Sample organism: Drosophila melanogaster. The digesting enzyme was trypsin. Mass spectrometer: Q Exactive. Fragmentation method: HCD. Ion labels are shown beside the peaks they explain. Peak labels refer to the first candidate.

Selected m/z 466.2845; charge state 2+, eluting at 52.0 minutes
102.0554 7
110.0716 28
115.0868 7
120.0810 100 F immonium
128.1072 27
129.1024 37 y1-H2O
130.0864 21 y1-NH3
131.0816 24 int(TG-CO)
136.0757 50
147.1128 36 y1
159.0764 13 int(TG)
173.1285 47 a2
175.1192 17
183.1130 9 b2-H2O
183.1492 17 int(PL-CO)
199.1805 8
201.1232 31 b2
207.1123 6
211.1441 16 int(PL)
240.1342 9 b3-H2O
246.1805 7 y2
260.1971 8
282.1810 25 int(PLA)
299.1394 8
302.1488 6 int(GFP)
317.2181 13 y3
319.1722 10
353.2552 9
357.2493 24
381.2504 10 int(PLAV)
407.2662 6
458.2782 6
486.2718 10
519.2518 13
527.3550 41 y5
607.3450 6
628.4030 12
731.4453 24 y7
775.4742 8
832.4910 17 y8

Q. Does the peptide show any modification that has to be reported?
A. No reportable modification.

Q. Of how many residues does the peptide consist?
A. 9 residues.

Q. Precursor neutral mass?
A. With 1.00728 as the proton mass, (m/z − 1.00728) × 2 = 930.554 Da.

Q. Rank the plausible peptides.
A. VTGFPLAVK
Match confidence: 0.99